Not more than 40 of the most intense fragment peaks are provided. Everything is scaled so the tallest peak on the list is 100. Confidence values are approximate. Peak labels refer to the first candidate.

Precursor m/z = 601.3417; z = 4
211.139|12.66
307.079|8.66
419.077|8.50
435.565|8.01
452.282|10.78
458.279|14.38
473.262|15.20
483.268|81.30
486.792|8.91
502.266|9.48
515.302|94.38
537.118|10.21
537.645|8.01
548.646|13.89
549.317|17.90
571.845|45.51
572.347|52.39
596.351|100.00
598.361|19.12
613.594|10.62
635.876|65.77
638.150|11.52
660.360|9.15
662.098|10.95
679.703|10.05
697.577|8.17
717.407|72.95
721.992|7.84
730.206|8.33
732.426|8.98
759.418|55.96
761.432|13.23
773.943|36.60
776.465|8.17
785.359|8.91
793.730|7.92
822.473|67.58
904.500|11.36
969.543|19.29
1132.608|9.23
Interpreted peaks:
458.279 → y7++
486.792 → y8++
515.302 → y9++
571.845 → y10++
635.876 → y11++
717.407 → y12++
773.943 → y13++
822.473 → y14++
548.646 → y14+++
483.268 → b4
596.351 → b5
759.418 → b6
969.543 → b8
1132.608 → b9
904.500 → b16-H2O++
502.266 → internal PLYQ
572.347 → y10++ isotope
Candidate: (+42.01)-ARNVLYPLYQLGGPQLRVFR
Confidence: very strong, 99%
Elemental formula: C112H176N32O27
Intensity explained: 76%
Cleavages seen: 10 of 19
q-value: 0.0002
Source protein: Large ribosomal subunit protein uL23m (Mrpl23, O35972)
Location: 2-21
Observed mass: 2401.338 Da
Order not fixed by the main ion series: A1-V4, P14-R20

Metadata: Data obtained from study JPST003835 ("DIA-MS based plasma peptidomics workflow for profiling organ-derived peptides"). The sample was sourced from Mus musculus. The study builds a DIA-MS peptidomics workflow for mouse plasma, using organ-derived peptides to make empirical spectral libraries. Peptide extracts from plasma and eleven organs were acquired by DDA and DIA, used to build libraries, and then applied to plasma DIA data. Sample conditions: material: kidney; extract: endogenous peptide extract. The workflow contained no protease digestion step. Instrument: timsTOF HT.